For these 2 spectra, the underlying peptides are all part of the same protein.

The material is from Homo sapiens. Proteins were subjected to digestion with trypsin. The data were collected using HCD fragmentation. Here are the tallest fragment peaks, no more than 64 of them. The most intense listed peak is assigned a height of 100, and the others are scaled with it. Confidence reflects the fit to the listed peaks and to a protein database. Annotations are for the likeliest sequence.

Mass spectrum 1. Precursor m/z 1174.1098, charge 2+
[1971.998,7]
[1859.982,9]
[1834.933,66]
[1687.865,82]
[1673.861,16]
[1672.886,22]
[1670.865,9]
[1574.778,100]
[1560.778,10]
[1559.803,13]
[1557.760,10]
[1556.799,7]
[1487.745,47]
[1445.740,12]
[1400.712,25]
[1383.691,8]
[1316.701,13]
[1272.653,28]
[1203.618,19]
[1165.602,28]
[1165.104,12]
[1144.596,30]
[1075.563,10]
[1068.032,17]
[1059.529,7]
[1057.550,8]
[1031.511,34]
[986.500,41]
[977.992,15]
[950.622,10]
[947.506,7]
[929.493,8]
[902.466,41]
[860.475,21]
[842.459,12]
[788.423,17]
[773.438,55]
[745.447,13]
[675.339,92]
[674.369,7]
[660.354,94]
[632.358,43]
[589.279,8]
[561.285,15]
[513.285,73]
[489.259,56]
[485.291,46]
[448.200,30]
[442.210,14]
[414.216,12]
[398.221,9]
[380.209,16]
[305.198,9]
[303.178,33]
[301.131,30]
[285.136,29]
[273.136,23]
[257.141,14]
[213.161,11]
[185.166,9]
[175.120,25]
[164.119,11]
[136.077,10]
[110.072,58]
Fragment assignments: {"y1+ +R": 175.120, "y2+ +Q": 303.178, "y3+ +W": 489.259, "y4+ +W": 675.339, "y5+ +I": 788.423, "y6+ +N": 902.466, "y7+ +E": 1031.511, "y8+ +L": 1144.596, "y9+ +Q": 1272.653, "y10+ +Q": 1400.712, "y11+ +S": 1487.745, "y12+ +S": 1574.778, "y13+ +L": 1687.865, "y14+ +F": 1834.933, "y15+ +H": 1971.998, "y15++": 986.500, "y16++ +Y": 1068.032, "b2+ +VL": 213.161, "b4+ +YH": 513.285, "b5+ +F": 660.354, "b6+ +L": 773.438, "b7+ +S": 860.475, "b8+ +S": 947.506, "b9+ +Q": 1075.563, "b10+ +Q": 1203.618, "b11+ +L": 1316.701, "b12+ +E": 1445.740, "b13+ +N": 1559.803, "b14+ +I": 1672.886, "y10-NH3+": 1383.691, "y12-NH3+": 1557.760, "y15-NH3++": 977.992, "b7-H2O+": 842.459, "b8-H2O+": 929.493, "b9-H2O+": 1057.550, "a2+": 185.166, "a4+": 485.291, "a5+": 632.358, "a6+": 745.447, "parent-H2O++": 1165.104, "parent-NH3++": 1165.602, "int(HF-CO)": 257.141, "int(YH-CO)": 273.136, "int(HF)": 285.136, "int(YH)": 301.131, "int(HFL)": 398.221, "int(LYH)": 414.216, "int(YHF)": 448.200, "int(LYHF)": 561.285, "H immonium": 110.072, "Y immonium": 136.077}
Rank 1: VLYHFLSSQQLENIWWQR (0.99)

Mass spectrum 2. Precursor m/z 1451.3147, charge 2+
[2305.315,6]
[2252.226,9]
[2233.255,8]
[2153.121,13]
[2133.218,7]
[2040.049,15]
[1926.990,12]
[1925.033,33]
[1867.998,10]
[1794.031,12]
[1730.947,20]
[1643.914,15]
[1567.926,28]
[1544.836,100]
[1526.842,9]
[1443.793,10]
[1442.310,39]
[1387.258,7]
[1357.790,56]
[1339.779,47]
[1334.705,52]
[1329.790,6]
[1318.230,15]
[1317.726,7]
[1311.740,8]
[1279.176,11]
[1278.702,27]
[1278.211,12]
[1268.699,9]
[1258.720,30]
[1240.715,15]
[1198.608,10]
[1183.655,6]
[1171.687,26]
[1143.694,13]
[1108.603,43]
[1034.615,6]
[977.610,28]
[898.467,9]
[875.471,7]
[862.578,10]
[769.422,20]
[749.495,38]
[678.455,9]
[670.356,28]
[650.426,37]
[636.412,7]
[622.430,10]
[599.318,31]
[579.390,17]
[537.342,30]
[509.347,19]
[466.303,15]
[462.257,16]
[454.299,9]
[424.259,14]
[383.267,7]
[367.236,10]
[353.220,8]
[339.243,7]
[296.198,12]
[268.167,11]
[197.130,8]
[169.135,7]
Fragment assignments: {"y4+": 462.257, "y5+ +H": 599.318, "y6+ +A": 670.356, "y7+ +V": 769.422, "y8+ +E": 898.467, "y10+ +PL": 1108.603, "y12+ +PE": 1334.705, "y14+ +PL": 1544.836, "y15+ +V": 1643.914, "y16+ +S": 1730.947, "y17+ +H": 1867.998, "y18+ +G": 1925.033, "y19+ +D": 2040.049, "y20+ +L": 2153.121, "y21+ +V": 2252.226, "y25++": 1317.726, "b3+ +APV": 268.167, "b4+ +V": 367.236, "b5+ +G": 424.259, "b6+ +I": 537.342, "b7+ +L": 650.426, "b8+ +V": 749.495, "b9+ +L": 862.578, "b10+ +D": 977.610, "b11+ +G": 1034.615, "b12+ +H": 1171.687, "b13+ +S": 1258.720, "b14+ +V": 1357.790, "b16+ +PL": 1567.926, "b18+ +PE": 1794.031, "b21+ +PLE": 2133.218, "b25++": 1278.211, "y14-H2O+": 1526.842, "b13-H2O+": 1240.715, "b14-H2O+": 1339.779, "a4+": 339.243, "a6+": 509.347, "a7+": 622.430, "a12+": 1143.694, "a14+": 1329.790, "parent-H2O++": 1442.310, "int(PV-CO)": 169.135, "int(PV)": 197.130, "int(PVV)": 296.198, "int(PVVG)": 353.220, "int(VGIL)": 383.267, "int(PVVGI)": 466.303, "int(PVVGIL)": 579.390, "b25++ isotope": 1278.702, "y25++ isotope": 1318.230}
Rank 1: APVVGILVLDGHSVPLPEPLEVAHDLSK (0.99)

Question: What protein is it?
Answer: LLGL scribble cell polarity complex component 2 (LLGL2, Q6P1M3).

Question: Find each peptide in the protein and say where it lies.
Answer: VLYHFLSSQQLENIWWQR (223-240), APVVGILVLDGHSVPLPEPLEVAHDLSK (774-801).

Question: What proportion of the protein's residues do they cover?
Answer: 5%, that is 46 of 1020 residues.